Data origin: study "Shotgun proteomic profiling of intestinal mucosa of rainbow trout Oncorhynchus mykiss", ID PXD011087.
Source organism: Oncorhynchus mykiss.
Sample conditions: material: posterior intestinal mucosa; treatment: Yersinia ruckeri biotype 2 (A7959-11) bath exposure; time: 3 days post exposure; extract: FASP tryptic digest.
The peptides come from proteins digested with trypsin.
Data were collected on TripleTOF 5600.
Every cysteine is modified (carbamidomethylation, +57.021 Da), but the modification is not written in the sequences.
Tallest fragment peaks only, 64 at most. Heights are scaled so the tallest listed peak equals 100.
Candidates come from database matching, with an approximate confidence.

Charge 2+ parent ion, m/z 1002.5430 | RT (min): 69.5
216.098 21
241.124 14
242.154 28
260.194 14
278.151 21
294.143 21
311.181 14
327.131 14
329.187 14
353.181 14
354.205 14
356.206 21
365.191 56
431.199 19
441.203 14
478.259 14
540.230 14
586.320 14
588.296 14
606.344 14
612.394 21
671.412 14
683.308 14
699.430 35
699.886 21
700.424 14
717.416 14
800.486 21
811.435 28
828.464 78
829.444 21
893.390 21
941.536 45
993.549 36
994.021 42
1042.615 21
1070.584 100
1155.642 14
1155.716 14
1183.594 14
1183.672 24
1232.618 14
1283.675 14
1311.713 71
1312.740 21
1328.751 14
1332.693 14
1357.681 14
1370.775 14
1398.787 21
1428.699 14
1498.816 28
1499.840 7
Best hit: RTLQSLEIELQSQISMK, probability 60% or RTLQSLEIELQSQLSMK, probability 35%
Measured neutral mass: 2003.071 Da
Fragment matches (top candidate): internal QS 216.098, y(2) 278.151, y(3) 365.191, b(5) 586.320, b(12)++ 699.886, b(7)-NH3 811.435, b(7) 828.464, b(8) 941.536, prec-H2O++ 993.549, prec-NH3++ 994.021, b(9) 1070.584, b(10) 1183.672, b(11) 1311.713